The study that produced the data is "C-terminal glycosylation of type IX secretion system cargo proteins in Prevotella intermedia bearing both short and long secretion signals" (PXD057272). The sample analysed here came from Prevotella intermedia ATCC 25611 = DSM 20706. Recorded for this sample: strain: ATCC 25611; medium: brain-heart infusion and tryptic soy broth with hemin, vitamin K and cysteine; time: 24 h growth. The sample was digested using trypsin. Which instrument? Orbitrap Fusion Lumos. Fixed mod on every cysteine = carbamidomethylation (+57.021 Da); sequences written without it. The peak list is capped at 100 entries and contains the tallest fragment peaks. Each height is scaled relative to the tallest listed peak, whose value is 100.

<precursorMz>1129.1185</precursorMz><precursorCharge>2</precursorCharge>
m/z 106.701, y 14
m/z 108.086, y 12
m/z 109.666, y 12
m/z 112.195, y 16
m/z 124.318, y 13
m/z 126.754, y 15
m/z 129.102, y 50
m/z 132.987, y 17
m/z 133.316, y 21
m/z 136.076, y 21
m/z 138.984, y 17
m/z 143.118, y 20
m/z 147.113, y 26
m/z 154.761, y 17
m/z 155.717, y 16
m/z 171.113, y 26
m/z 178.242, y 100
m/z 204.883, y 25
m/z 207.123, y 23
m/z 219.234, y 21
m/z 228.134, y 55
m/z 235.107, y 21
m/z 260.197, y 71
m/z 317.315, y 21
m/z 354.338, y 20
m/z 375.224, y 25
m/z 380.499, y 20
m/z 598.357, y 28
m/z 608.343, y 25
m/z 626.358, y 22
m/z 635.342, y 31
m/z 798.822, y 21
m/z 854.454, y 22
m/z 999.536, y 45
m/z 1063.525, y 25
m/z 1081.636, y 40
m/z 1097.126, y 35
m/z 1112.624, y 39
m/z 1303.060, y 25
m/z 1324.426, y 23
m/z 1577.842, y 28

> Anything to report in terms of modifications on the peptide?
Yes, the peptide is modified: oxidation on M17.

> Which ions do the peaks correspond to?
y1 +K = 147.113, y2 +L = 260.197, y3 +D = 375.224, y5 +M(ox)L = 635.342, y9 = 1063.525, b2 +GL = 171.113, b3 +G = 228.134, b7 = 626.358, b9 +LD = 854.454, b11 +KV = 1081.636, b19++ = 999.536, y1-H2O = 129.102, y10-CH4SO = 1112.624, b7-H2O = 608.343, a2 = 143.118, a7 = 598.357, prec-CH4SO++ = 1097.126

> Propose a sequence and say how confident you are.
GLGVADLLDKVLLEADM(ox)LDLK
P(correct): 99%
Other possibilities: none close

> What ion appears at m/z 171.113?
At m/z 171.113 the ion is b2, which denotes the first 2 residues (GL), charge 1+.